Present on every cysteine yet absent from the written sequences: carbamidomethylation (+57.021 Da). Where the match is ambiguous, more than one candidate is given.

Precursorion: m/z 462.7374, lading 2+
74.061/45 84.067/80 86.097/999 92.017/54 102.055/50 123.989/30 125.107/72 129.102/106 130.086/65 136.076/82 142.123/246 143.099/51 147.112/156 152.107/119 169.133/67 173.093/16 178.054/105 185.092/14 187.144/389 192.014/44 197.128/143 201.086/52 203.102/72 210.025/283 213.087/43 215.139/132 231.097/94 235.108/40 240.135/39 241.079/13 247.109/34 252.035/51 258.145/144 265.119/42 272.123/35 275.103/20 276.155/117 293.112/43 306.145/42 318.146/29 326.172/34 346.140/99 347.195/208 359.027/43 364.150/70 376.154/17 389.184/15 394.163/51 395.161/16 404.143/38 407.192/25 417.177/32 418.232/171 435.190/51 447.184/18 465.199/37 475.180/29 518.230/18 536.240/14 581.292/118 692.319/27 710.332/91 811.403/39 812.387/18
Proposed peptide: LTEYAAEK
Confidence: firm, 99%
Elemental formula: C41H65N9O15
Theoretical neutral mass: 923.4600 Da
Precursor mass error: +0.3 ppm
Bonds covered: 6 of 7
Neutral mass: 923.460 Da
Identified fragments: 74.06 is Imm-T, 86.10 is Imm-L/I, 102.06 is Imm-E, 129.10 is y1-H2O, 130.09 is y1-NH3, 136.08 is Imm-Y, 147.11 is y1, 173.09 is AE-CO internal, 187.14 is a2, 197.13 is b2-H2O, 201.09 is AE internal, 203.10 is TE-CO internal, 213.09 is TE-H2O internal, 215.14 is b2, 231.10 is TE internal, 235.11 is YA internal, 258.15 is y2-H2O, 265.12 is EY-CO internal, 272.12 is AAE internal, 275.10 is EY-H2O internal, 276.16 is y2, 293.11 is EY internal, 306.15 is YAA internal, 326.17 is b3-H2O, 346.14 is EYA-H2O internal, 347.20 is y3, 364.15 is EYA internal, 394.16 is TEY internal, 418.23 is y4, 465.20 is TEYA internal, 581.29 is y5, 692.32 is y6-H2O, 710.33 is y6

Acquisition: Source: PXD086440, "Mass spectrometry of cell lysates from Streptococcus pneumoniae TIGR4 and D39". The study covers Streptococcus pneumoniae TIGR4 and Streptococcus pneumoniae D39. Sample details: strain: TIGR4; genotype: wild type; material: cell lysate; extract: size-exclusion fractions 4-5, >10 kDa, SDS-PAGE band. Digestion: trypsin. The mass spectrometer used for acquisition was Q Exactive HF.